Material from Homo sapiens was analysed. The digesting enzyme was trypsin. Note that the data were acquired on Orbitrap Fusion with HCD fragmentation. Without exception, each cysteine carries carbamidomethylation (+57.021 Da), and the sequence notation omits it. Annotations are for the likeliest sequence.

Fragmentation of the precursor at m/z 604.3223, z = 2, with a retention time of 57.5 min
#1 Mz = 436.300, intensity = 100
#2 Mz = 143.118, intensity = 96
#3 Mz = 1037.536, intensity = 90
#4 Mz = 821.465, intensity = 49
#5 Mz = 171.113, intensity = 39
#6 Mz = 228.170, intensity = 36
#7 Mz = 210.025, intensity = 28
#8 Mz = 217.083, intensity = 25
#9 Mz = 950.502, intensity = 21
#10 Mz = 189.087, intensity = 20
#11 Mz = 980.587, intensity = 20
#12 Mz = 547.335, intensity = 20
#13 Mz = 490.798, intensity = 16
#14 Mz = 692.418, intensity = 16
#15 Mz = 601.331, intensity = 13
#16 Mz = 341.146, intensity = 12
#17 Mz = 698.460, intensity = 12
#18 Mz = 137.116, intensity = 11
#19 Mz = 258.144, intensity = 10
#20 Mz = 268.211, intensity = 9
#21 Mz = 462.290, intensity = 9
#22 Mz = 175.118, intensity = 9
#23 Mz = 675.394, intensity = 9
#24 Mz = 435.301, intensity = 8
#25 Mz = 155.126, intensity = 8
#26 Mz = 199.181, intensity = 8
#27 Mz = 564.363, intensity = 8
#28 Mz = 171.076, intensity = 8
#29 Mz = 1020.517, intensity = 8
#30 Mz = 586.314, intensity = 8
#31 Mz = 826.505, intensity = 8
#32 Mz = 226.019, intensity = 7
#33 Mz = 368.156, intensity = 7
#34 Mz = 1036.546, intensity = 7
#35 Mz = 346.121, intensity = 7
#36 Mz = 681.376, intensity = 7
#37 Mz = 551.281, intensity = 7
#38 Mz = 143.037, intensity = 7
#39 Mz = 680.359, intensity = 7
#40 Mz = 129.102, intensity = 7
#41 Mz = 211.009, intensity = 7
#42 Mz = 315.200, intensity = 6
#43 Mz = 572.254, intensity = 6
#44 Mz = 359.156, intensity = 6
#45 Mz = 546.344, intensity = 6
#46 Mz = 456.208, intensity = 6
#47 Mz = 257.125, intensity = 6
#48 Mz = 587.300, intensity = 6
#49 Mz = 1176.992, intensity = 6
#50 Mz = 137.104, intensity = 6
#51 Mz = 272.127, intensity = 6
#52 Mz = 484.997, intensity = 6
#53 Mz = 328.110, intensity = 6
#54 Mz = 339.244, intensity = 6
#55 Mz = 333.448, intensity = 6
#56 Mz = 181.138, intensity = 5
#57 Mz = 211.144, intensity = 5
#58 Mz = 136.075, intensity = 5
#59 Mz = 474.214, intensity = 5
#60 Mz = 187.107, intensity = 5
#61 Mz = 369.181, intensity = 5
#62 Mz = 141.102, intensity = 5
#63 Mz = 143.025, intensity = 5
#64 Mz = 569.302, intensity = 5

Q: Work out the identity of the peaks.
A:
* 155.126 = y1
* 268.211 = y2
* 339.244 = y3
* 436.300 = y4
* 564.363 = y5
* 692.418 = y6
* 821.465 = y7
* 950.502 = y8
* 1037.536 = y9
* 171.113 = b2
* 258.144 = b3
* 137.116 = y1-18
* 547.335 = y5-17
* 675.394 = y6-17
* 1020.517 = y9-17
* 369.181 = b4-18
* 143.118 = a2
* 187.107 = int VS
* 189.087 = int SE-28
* 217.083 = int SE
* 257.125 = int QQ
* 346.121 = int SEE

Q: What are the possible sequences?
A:
1. AVSEEQQPALK[Label:13C(6)15N(2)] (confidence 99%)

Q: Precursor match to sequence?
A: Calculated m/z 604.3241 implies an error of -2.9 ppm.

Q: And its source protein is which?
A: ATP-binding cassette sub-family F member 1 (ABCF1, Q8NE71), residues 164 to 174.